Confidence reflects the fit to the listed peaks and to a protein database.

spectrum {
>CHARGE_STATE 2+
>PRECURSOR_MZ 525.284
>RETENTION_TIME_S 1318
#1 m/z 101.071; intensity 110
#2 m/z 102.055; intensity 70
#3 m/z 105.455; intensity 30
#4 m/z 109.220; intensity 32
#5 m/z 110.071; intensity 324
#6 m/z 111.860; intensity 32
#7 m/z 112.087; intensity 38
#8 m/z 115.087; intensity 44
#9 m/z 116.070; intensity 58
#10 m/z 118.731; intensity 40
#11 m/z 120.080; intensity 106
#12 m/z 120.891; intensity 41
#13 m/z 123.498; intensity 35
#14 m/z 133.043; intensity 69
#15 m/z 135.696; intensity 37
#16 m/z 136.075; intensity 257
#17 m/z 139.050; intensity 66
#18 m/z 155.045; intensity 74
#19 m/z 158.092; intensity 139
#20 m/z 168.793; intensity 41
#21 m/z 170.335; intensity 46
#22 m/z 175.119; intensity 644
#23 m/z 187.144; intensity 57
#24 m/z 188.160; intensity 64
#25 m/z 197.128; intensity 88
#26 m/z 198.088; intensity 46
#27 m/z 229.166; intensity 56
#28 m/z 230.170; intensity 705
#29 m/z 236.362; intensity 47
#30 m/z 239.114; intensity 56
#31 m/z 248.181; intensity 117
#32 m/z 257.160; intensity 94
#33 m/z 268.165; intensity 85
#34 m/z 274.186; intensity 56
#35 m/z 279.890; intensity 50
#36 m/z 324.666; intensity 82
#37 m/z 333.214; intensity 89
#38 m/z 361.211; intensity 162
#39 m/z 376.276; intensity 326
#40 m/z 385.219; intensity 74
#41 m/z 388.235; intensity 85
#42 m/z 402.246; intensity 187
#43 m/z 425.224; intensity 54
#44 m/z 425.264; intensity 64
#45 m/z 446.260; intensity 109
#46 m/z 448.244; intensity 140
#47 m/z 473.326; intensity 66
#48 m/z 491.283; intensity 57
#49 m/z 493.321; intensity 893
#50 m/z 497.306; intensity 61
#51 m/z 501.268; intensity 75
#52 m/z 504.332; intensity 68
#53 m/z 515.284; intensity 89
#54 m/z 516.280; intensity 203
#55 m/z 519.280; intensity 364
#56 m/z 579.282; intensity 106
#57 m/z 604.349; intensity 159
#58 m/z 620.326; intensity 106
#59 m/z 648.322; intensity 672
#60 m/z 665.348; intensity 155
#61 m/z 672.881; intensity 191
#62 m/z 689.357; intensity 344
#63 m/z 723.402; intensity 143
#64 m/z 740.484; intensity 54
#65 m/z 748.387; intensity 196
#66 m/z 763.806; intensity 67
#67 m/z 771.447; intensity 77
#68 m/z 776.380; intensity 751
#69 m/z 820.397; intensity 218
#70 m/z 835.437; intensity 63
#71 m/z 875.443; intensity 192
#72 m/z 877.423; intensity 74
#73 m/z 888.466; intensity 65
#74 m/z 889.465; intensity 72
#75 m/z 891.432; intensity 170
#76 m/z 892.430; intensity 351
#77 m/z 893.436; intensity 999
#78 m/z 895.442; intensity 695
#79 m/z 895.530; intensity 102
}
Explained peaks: {"y1 +R": 175.119, "y2 +V": 274.186, "y3 +Q": 402.246, "y6 +SAE": 689.357, "b1 +(tmt)-M": 361.211, "b2 +S": 448.244, "b3 +A": 519.280, "b4 +E": 648.322, "b5 +Q": 776.380, "b6 +V": 875.443, "y1-NH3": 158.092, "y2-NH3": 257.160, "y3-NH3": 385.219, "b3-H2O": 501.268, "a1": 333.214, "a3": 491.283, "a4": 620.326, "a5": 748.387, "precursor-H2O(2+)": 516.280, "Q immonium": 101.071, "E immonium": 102.055, "R-NH3 immonium": 112.087, "whole tag": 230.170}
Proposed sequence: (tmt)-MSAEQVR
Posterior probability: 98%
Chemical formula: C40[13C]4H77N12[15N]O14S
Share of listed intensity explained: 42%
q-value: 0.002
Protein: Secreted phosphoprotein 24 (SPP2, A0ABI8A913)
Residues: 156-162

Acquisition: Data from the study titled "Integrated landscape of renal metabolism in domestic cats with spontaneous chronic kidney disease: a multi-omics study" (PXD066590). The biological material was derived from Felis catus. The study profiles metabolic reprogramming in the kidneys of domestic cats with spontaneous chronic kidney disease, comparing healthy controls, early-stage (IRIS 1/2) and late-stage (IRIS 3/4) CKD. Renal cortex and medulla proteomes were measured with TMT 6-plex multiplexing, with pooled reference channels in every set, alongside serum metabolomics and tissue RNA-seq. Sample details: material: kidney medulla. The peptides result from digestion with trypsin. Acquired on Orbitrap Fusion Lumos.